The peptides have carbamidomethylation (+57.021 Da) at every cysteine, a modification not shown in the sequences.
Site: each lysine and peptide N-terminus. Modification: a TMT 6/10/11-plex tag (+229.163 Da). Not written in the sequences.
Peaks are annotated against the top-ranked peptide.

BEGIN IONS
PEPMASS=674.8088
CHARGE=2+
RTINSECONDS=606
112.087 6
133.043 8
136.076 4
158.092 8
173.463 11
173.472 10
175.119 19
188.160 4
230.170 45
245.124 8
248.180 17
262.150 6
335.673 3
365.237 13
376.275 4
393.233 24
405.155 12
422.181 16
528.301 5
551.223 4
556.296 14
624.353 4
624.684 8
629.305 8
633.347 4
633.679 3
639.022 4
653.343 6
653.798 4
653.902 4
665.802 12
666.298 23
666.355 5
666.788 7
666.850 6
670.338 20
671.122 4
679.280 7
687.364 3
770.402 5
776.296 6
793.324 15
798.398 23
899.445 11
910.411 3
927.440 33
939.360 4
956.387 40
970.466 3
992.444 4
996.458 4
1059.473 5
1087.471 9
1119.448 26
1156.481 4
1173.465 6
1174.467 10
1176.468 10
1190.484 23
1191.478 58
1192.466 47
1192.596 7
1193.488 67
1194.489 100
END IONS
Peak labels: immonium R-NH3 112.087, immonium C(cam) 133.043, immonium Y 136.076, y1-NH3 158.092, y1 175.119, cleaved tag 230.170, y2-NH3 245.124, y2 262.150, a1 365.237, b1 393.233, y3-NH3 405.155, y3 422.181, a2 528.301, y4 551.223, b2 556.296, p-H2O(2+) 665.802, p-NH3(2+) 666.298, b3 670.338, y5 679.280, a4 770.402, y6-NH3 776.296, y6 793.324, b4 798.398, a5 899.445, b5-NH3 910.411, b5 927.440, y7-NH3 939.360, y7 956.387, a6 1059.473, b6 1087.471, b7-H2O 1156.481
Best match: YYNQECSR - 0.99
PTMs: only the fixed ones; Elemental formula: C54[13C]4H86N15[15N]O19S; Calculated monoisotopic mass: 1347.6080 Da; Mass error: -3.7 ppm; Backbone bonds with an ion: 7 of 7; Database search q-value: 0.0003; Taxon: Chaetomium thermophilum; Precursor neutral mass: 1347.603 Da

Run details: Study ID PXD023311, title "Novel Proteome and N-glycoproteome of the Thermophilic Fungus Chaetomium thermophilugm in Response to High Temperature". The material is from Thermochaetoides thermophila. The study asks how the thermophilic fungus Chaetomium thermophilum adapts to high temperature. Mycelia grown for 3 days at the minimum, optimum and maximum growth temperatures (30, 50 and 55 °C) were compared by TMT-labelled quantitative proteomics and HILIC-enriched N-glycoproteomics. Experimental condition: strain: CGMCC 3.17990; material: mycelium; medium: CCM medium; time: 3 days growth; temperature: 30, 50 and 55 °C mixed in one TMT set; fraction: 13. The proteins had been digested by trypsin. The peptide ions were fragmented by HCD; the mass spectrometer was Q Exactive Plus.